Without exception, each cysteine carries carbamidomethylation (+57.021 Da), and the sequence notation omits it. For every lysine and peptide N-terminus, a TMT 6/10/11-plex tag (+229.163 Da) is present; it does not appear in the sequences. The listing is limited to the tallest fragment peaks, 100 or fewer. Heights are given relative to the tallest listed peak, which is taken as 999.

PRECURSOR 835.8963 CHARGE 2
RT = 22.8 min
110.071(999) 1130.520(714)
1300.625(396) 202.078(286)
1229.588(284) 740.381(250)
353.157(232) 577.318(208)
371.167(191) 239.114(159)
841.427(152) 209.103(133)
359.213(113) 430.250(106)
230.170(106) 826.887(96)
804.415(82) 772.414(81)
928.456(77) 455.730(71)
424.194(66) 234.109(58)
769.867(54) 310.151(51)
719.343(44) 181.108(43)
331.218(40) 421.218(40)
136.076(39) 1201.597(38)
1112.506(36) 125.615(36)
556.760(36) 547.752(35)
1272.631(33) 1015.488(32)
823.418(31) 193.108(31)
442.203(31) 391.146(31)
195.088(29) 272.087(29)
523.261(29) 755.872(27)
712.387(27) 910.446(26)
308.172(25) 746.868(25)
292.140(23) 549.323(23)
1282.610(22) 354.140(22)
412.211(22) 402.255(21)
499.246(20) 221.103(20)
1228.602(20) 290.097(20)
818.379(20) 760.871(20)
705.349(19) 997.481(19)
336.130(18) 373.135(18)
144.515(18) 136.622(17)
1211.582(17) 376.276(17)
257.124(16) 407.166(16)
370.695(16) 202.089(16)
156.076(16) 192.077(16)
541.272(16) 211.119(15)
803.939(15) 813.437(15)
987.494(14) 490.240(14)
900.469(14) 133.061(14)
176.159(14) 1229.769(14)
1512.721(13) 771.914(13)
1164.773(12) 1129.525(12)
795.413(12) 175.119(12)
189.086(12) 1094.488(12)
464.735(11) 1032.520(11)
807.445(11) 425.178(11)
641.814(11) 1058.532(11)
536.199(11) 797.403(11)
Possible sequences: {"EAFYTSSDVAHTN": "almost certain"}
Modifications: only the fixed ones
Molecular formula: C70[13C]4H108N17[15N]O26
Mass error: -0.4 ppm
Explained intensity: 81%
Cleavages seen: 12 of 12
Precursor neutral mass: 1669.778 Da
Ion assignments: y1 (133.061) | y2 (234.109) | y3 (371.167) | y4 (442.203) | y5 (541.272) | b1 (359.213) | b2 (430.250) | b3 (577.318) | b4 (740.381) | b5 (841.427) | b6 (928.456) | b7 (1015.488) | b8 (1130.520) | b9 (1229.588) | b10 (1300.625) | b11++ (719.343) | b12++ (769.867) | y3-H2O (353.157) | y3-NH3 (354.140) | y4-H2O (424.194) | y4-NH3 (425.178) | y5-H2O (523.261) | y8-NH3++ (407.166) | b5-H2O (823.418) | b6-H2O (910.446) | b7-H2O (997.481) | b8-H2O (1112.506) | b9-H2O (1211.582) | b10-H2O (1282.610) | b12-H2O++ (760.871) | a1 (331.218) | a2 (402.255) | a3 (549.323) | a4 (712.387) | a5 (813.437) | a6 (900.469) | a7 (987.494) | a9 (1201.597) | a10 (1272.631) | parent-H2O++ (826.887) | int AH-CO (181.108) | int TS (189.086) | int AH (209.103) | int HT-CO (211.119) | int HT-H2O (221.103) | int HT (239.114) | int SSD-H2O (272.087) | int SSD (290.097) | int AHT-H2O (292.140) | int VAH (308.172) | int AHT (310.151) | int TSSD (391.146) | Imm-H (110.071) | Imm-Y (136.076) | cleaved tag (230.170)

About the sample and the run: The biological source of the sample is Chryseobacterium sp. P567. Conditions of this sample: strain: WX1; material: cells; time: 24 h; medium: doxycycline degradation medium. Proteolysis was carried out with trypsin. Setup: Orbitrap Exploris 480, HCD.